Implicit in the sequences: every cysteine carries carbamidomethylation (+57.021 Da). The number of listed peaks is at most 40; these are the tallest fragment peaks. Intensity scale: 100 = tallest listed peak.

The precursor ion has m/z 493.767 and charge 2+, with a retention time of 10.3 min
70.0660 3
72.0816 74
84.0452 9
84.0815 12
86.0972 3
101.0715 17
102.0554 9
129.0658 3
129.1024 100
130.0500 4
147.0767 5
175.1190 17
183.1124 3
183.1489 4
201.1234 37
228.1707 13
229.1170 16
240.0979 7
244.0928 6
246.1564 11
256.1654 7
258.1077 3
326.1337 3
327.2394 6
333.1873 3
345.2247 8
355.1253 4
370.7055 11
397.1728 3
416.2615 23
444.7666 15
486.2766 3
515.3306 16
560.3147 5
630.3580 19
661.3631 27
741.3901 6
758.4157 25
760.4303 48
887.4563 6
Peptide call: VEQDVAVAR
Confidence in the match: near certain
Alternative assignments: -
Modifications: none; Calculated monoisotopic mass: 985.5193 Da; Bonds covered: 8 of 8; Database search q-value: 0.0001; Species: Myxococcus xanthus; Neutral mass: 985.519 Da; Order taken from the database: none
Fragment matches: 72.0816 [imm. V]; 201.1234 [a2]; 758.4157 [y7]; 416.2615 [y4]; 630.3580 [y6]; 175.1190 [y1]; 101.0715 [imm. Q]; 229.1170 [b2]; 515.3306 [y5]; 246.1564 [y2]; 370.7055 [y7-H2O++]; 84.0452 [imm. E-H2O]; 102.0554 [imm. E]; 345.2247 [y3]; 240.0979 [int. EQ-H2O]; 244.0928 [int. QD]; 887.4563 [y8]; 258.1077 [int. EQ]

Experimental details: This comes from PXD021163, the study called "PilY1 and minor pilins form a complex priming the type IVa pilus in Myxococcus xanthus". Species of origin: Myxococcus xanthus DK 1622. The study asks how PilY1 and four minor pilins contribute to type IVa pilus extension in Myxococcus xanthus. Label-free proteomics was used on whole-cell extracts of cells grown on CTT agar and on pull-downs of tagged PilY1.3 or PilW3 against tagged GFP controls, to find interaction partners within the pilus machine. Sample conditions: strain: DK1622 derivative. Digestion protease: trypsin. Instrument used: Q Exactive.